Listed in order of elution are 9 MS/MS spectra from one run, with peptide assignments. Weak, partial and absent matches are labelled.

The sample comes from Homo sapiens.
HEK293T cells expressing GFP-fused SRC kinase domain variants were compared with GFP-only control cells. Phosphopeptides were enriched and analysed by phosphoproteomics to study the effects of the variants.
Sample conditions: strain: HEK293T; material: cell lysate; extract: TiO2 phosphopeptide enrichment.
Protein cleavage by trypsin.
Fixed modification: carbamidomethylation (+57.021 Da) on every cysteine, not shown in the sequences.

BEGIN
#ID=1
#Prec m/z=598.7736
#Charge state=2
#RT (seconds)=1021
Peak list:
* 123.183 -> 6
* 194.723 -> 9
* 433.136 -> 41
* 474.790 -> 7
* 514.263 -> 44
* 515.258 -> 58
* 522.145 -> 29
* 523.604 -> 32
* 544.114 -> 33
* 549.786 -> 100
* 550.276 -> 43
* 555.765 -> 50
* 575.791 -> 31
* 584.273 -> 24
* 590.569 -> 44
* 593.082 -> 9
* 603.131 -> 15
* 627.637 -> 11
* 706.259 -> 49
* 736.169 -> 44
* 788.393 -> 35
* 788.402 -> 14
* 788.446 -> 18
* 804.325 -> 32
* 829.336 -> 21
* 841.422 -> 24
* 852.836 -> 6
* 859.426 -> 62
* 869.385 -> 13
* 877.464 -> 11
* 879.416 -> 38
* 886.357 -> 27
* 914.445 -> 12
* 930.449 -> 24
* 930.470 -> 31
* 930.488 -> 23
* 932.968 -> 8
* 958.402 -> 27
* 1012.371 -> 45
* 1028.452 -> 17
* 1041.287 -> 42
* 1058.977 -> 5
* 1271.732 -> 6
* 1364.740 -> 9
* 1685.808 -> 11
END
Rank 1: APAAGES[+79.9663]LSGTR (0.45); APAAGESLS[+79.9663]GTR (0.30); APAAGESLSGT[+79.9663]R (0.10)
Same sequence; the site is what is uncertain.
Fragment assignments for the first candidate:
y(7)	829.336
y(8)	886.357
y(10)	1028.452
y(8)-98	788.393
y(9)-98	859.426
y(10)-98	930.470
y(11)-98^2+	514.263
prec-98^2+	549.786

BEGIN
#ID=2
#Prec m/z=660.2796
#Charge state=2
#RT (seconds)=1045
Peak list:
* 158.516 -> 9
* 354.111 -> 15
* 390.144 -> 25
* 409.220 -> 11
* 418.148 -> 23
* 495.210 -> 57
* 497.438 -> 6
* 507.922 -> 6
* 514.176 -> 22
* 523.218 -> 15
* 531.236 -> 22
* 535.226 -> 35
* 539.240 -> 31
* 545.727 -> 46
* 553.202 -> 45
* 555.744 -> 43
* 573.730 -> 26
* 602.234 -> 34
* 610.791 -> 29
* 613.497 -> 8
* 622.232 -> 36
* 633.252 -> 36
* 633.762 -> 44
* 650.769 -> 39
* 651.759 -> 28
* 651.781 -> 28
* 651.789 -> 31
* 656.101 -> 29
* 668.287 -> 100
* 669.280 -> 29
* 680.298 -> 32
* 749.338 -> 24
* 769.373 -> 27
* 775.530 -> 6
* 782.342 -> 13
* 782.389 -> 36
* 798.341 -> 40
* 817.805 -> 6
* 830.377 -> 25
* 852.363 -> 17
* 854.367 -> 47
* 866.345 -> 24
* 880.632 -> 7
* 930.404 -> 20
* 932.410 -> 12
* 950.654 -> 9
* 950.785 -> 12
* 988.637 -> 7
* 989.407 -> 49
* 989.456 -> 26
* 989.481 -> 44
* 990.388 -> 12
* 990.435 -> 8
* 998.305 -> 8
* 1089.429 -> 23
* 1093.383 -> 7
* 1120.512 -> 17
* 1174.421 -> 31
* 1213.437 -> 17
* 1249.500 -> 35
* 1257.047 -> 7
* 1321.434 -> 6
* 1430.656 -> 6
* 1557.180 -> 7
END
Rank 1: AMQHAEVYY[+79.9663]K (0.99)
Modified residues: phosphorylation on Y9
Elemental formula: C56H83N14O19PS
Calculated mass: 1318.5417 Da
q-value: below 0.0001
Fragment assignments:
y(2)	390.144
y(3)	553.202
y(6)	852.363
y(7)	989.407
y(7)^2+	495.210
b(5)	539.240
b(6)	668.287
b(8)	930.404
b(7)-18	749.338
prec-17^2+	651.759

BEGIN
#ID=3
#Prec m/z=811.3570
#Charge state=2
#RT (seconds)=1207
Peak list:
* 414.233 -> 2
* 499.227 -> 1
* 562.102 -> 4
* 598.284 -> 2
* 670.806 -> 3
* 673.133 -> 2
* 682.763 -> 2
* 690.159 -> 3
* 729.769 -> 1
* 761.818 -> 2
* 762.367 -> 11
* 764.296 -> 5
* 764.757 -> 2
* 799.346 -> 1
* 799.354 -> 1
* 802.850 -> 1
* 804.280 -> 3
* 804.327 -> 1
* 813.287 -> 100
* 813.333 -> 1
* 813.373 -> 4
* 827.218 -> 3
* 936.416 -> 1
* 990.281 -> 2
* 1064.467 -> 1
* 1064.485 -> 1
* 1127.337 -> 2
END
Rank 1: VGKEDS[+79.9663]SSTEFVEK (0.30); VGKEDSSS[+79.9663]TEFVEK (0.15); VGKEDSS[+79.9663]STEFVEK (0.10); VGKEDSSST[+79.9663]EFVEK (0.05); other (0.40)
Same sequence; the site is what is uncertain.
Fragment assignments for the first candidate:
y(13)^2+	761.818
b(4)	414.233
b(6)-98	598.284
prec-98^2+	762.367
prec-17^2+	802.850

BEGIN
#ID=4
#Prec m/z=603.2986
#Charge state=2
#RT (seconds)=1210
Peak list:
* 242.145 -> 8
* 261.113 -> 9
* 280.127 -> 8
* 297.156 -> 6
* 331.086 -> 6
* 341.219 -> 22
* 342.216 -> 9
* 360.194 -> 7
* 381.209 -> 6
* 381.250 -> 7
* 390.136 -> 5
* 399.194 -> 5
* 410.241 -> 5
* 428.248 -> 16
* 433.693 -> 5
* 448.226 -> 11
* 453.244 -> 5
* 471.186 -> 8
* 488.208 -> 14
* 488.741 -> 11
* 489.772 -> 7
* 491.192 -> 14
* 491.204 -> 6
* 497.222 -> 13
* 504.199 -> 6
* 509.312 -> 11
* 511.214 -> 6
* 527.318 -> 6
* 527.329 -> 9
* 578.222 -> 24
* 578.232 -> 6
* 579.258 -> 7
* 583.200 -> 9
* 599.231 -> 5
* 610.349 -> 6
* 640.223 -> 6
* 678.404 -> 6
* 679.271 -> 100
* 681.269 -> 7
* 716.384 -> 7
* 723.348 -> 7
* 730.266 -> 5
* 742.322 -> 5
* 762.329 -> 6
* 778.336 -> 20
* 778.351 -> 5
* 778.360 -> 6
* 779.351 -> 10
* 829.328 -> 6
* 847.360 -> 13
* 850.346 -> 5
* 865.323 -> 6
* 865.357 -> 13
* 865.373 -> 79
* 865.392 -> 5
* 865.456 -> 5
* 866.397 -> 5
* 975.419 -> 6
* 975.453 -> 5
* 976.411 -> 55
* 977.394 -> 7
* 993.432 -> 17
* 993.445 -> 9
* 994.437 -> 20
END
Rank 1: VIQSVTSY[+79.9663]TK (0.99)
Modified residues: phosphorylation on Y8
Elemental formula: C50H85N12O20P
Calculated mass: 1204.5741 Da
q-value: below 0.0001
Fragment assignments:
y(3)	491.192
y(4)	578.222
y(5)	679.271
y(6)	778.336
y(7)	865.373
y(8)	993.432
y(8)^2+	497.222
b(3)	341.219
b(4)	428.248
b(5)	527.318
y(7)-18	847.360
y(8)-18	975.419
y(8)-17	976.411
y(8)-18^2+	488.208
b(4)-18	410.241
b(5)-18	509.312
b(6)-18	610.349
y(8) isotope	994.437

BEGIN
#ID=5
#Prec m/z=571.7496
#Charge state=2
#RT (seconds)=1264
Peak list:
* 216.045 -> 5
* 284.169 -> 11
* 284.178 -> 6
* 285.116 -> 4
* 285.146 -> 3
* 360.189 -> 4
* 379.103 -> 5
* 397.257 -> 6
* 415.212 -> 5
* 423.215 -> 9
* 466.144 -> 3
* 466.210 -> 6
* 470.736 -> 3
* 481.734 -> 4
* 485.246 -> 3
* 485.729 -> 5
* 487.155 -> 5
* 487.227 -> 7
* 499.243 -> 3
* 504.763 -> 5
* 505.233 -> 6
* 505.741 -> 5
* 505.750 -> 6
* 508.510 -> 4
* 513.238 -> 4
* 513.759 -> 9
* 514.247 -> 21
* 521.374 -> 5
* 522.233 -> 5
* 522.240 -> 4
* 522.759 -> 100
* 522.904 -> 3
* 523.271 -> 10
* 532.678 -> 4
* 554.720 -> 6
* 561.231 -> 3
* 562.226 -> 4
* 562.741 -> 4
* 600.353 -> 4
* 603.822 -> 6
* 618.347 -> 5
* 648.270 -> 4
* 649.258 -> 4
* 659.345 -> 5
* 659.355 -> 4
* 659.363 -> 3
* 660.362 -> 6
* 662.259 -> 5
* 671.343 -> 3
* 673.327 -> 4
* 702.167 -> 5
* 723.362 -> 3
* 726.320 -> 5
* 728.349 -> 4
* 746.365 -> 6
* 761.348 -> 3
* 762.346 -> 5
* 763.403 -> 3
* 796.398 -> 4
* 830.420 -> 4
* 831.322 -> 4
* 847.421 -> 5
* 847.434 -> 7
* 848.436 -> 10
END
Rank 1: S[+79.9663]QSTFDIHK (0.80); SQS[+79.9663]TFDIHK (0.15)
Same sequence; the site is what is uncertain.
Fragment assignments for the first candidate:
y(2)	284.169
y(3)	397.257
y(5)	659.355
y(7)	847.434
y(7)-17	830.420
y(7)-18^2+	415.212
b(3)-98	285.116
b(6)-98	648.270
b(7)-98	761.348
prec-98^2+	522.759
prec-18^2+	562.741

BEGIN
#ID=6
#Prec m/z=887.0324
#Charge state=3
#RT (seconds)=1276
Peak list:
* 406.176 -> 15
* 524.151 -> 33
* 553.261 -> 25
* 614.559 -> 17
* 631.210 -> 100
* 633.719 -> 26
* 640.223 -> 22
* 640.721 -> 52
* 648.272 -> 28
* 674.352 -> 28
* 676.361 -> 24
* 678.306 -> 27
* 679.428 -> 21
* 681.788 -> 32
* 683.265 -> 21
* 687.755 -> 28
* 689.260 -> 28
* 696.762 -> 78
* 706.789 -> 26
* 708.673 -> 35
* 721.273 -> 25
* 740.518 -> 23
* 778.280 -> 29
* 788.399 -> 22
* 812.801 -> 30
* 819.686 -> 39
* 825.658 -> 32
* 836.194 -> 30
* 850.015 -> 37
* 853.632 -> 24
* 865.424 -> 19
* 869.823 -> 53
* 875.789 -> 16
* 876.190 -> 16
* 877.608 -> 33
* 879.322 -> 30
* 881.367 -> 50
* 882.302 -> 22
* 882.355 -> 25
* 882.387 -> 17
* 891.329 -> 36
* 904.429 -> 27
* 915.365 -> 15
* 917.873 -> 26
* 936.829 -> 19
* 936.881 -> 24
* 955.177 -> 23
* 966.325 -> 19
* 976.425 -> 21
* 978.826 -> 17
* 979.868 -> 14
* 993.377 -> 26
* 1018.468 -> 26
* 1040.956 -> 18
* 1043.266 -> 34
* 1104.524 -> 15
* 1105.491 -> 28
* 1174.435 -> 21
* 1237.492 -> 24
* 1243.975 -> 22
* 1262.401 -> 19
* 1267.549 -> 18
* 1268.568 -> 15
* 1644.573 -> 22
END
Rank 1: NASEDNHS[+79.9663]ENTLYSNDNGSNLQR (0.40); NAS[+79.9663]EDNHSENTLYSNDNGSNLQR (0.30); NASEDNHSENTLY[+79.9663]SNDNGSNLQR (0.10); NASEDNHSENT[+79.9663]LYSNDNGSNLQR (0.05)
Same sequence; the site is what is uncertain.
Fragment assignments for the first candidate:
y(6)	674.352
y(7)	788.399
y(10)	1104.524
y(11)	1267.549
y(21)^2+	1237.492
b(11)^2+	640.223
b(12)^2+	696.762
b(13)^2+	778.280
b(17)^2+	993.377
b(9)-17^2+	524.151
b(11)-17	1262.401
b(11)-18^2+	631.210
b(12)-18^2+	687.755
b(14)-18^2+	812.801
b(15)-18^2+	869.823
prec-17^3+	881.367

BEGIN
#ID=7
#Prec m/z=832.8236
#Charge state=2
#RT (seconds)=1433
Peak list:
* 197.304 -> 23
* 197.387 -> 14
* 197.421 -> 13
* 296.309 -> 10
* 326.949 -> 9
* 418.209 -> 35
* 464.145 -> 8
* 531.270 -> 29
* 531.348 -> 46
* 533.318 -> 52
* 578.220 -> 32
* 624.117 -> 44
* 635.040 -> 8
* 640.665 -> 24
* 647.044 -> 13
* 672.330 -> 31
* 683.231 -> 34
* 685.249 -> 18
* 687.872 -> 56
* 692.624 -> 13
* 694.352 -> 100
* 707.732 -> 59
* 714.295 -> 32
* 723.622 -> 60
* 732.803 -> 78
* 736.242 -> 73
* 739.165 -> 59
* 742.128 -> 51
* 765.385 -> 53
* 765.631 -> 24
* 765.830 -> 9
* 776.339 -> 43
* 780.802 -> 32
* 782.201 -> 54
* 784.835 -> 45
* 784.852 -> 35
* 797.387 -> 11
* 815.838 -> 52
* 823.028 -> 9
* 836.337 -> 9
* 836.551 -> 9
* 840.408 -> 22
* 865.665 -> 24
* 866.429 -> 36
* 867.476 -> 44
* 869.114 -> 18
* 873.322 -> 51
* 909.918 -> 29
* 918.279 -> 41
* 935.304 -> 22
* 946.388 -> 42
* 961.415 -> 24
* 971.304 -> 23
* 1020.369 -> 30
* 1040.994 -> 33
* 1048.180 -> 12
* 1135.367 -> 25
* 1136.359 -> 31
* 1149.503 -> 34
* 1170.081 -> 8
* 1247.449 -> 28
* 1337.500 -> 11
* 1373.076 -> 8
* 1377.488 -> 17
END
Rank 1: NEDS[+79.9663]GSETAYLENR (0.60); NEDSGS[+79.9663]ETAYLENR (0.30)
Same sequence; the site is what is uncertain.
Fragment assignments for the first candidate:
y(3)	418.209
y(5)	694.352
y(6)	765.385
y(7)	866.429
b(9)	971.304
b(11)	1247.449
b(7)-17	782.201
b(9)-98	873.322

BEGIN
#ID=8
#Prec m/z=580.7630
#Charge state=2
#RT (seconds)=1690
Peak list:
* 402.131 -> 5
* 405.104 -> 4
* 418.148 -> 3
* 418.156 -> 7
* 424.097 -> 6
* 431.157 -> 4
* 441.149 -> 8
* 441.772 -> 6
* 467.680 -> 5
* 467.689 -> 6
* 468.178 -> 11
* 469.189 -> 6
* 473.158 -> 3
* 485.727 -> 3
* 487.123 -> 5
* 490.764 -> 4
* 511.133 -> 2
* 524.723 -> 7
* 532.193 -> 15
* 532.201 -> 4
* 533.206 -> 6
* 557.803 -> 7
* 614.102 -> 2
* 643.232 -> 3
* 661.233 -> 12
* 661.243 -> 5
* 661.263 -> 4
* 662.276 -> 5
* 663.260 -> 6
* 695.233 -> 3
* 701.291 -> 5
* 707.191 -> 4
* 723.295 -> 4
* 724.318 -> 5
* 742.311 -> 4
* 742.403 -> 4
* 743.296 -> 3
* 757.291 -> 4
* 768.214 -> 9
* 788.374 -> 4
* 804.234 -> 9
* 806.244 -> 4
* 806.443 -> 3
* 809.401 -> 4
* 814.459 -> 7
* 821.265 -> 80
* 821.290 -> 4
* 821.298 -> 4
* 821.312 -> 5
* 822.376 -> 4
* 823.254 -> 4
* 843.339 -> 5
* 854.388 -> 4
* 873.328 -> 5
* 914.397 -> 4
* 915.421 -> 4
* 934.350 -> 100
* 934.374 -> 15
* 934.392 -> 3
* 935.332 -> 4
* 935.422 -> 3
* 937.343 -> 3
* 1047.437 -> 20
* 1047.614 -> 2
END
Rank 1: ILLCENY[+79.9663]R (0.99)
Modified residues: phosphorylation on Y7
Elemental formula: C47H78N13O17PS
Calculated mass: 1159.5097 Da
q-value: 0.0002
Fragment assignments:
y(2)	418.148
y(3)	532.193
y(4)	661.233
y(5)	821.265
y(6)	934.350
y(6)^2+	467.680
y(7)	1047.437
y(4)-18	643.232
y(5)-17	804.234
y(5)-18^2+	402.131
int. ENY[+79.9663]	487.123

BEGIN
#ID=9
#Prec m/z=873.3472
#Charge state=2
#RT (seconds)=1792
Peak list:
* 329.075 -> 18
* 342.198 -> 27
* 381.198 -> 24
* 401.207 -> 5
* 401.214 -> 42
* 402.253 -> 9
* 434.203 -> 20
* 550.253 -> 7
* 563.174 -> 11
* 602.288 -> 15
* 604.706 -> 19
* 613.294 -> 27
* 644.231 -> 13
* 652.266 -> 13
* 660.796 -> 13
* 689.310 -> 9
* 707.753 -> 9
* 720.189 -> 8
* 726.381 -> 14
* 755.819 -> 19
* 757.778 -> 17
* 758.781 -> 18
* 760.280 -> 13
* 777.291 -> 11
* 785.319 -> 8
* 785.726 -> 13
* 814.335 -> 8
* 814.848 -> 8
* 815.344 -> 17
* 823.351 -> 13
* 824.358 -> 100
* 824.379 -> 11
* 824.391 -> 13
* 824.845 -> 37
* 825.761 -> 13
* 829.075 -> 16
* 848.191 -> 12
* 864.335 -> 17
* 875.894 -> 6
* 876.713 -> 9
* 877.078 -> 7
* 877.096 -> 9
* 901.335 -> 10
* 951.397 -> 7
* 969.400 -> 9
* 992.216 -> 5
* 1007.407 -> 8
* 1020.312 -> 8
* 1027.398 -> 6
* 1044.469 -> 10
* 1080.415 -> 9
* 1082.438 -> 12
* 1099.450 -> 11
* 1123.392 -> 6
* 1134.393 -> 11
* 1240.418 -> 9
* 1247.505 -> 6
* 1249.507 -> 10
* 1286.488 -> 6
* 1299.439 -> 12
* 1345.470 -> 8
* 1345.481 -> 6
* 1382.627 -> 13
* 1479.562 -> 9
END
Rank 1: HELS[+79.9663]TEY[+79.9663]IPDPER (0.65); HELST[+79.9663]EY[+79.9663]IPDPER (0.30)
Same sequence; the site is what is uncertain.
Fragment assignments for the first candidate:
y(3)	401.214
y(5)	613.294
y(6)	726.381
y(7)	969.400
y(11)	1479.562
b(6)	777.291
b(7)	1020.312
b(10)	1345.470
y(7)-18	951.397
y(12)-98^2+	755.819
b(5)-98	550.253
b(10)-98	1247.505
prec-98^2+	824.358
prec-18^2+	864.335